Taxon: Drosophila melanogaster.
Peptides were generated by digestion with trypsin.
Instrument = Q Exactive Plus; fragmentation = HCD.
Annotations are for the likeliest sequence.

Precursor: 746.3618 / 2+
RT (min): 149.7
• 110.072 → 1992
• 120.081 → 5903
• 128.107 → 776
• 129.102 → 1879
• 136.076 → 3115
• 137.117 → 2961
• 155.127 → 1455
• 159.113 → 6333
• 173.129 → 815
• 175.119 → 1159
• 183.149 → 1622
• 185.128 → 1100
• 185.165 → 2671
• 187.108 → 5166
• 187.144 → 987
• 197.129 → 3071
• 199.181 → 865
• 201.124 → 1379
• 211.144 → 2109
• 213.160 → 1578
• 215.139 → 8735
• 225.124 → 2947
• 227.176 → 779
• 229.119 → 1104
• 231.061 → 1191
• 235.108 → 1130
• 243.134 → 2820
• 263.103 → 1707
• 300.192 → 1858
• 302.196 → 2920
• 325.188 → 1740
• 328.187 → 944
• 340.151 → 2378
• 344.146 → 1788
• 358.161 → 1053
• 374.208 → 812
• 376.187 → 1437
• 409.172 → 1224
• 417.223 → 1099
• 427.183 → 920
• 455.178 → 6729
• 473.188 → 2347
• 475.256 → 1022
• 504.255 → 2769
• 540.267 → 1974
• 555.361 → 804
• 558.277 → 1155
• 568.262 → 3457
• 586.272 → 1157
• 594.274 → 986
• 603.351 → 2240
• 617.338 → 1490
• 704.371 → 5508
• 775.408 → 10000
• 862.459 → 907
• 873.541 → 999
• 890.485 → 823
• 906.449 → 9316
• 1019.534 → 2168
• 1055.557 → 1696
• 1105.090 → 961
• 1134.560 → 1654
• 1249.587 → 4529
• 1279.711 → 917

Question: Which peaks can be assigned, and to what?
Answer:
- y1 +K[Label:13C(6)15N(2)], 155.127
- y2 +F, 302.196
- y3 +D, 417.223
- y4 +S, 504.255
- y5 +L, 617.338
- y6 +S, 704.371
- y7 +A, 775.408
- y8 +M, 906.449
- y9 +L, 1019.534
- y10 +D, 1134.560
- y11 +D, 1249.587
- b2 +EL, 243.134
- b3 +D, 358.161
- b4 +D, 473.188
- b5 +L, 586.272
- y1-H2O, 137.117
- b2-H2O, 225.124
- b3-H2O, 340.151
- b4-H2O, 455.178
- b5-H2O, 568.262
- a2, 215.139
- a5, 558.277
- int(SL-CO), 173.129
- int(SL), 201.124
- int(LD), 229.119
- int(DD), 231.061
- int(DF-CO), 235.108
- int(DF), 263.103
- int(LDD), 344.146
- Imm-F, 120.081

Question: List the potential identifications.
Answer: ELDDLMASLSDFK[Label:13C(6)15N(2)]
Estimated probability: 0.99

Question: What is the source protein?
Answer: Paxillin (Pax, Q9BPQ9), residues 253 to 265; the same sequence is also encoded elsewhere (other genes: 1).

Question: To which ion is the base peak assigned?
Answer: The ion observed at m/z 775.408 is y7. It represents the last 7 residues (ASLSDFK), charge 1+.

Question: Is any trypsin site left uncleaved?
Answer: Zero missed sites.